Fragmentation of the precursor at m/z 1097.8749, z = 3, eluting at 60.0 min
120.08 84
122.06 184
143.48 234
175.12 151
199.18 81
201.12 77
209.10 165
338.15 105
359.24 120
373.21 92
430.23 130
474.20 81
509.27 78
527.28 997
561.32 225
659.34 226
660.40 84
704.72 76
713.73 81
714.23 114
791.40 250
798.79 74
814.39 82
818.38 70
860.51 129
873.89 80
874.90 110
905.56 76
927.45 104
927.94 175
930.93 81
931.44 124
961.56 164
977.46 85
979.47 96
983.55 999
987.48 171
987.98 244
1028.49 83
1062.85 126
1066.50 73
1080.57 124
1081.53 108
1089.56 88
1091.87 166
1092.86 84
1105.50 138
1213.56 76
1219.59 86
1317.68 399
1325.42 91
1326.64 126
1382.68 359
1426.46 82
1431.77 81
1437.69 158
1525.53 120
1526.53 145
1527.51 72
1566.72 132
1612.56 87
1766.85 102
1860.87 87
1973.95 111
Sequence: AHESVNKDFGQIFNC[+57.0215]LLPDAHASLVPPEGK with an M+1 precursor (likely, 70%) or AHESVNKDFGQIFN[+0.9840]C[+57.0215]LLPDAHASLVPPEGK (unlikely, 15%)
Deamidation and a 13C precursor both add about 1 Da.
Protein match: Mitotic chromosome and X-chromosome-associated protein mix-1 (mix-1, Q09591)
Residues: 1048-1077
Species: Caenorhabditis elegans
Observed mass: 3290.603 Da (M+1 peak)
What each peak is (best match): imm. F at 120.08 | b2 at 209.10 | b3 at 338.15 | y4 at 430.23 | y5-18 at 509.27 | y5 at 527.28 | y13^2 at 659.34 | b16^2 at 930.93 | b16^2 iso1 at 931.44 | b17^2 at 987.48 | b17^2 iso1 at 987.98 | b9 at 1028.49 | p-17^3 at 1091.87 | b11 at 1213.56 | y13 at 1317.68 | b12 at 1326.64 | b25^2 at 1382.68 | b16 at 1860.87 | b17 at 1973.95

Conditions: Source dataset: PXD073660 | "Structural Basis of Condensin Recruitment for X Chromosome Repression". Sample from Caenorhabditis elegans. Experimental condition: treatment: BS3 cross-linking; dose: 0.5 mM BS3; extract: in-gel trypsin digest of cross-linked bands. The peptides result from digestion with trypsin. Instrument of acquisition: Orbitrap Ascend.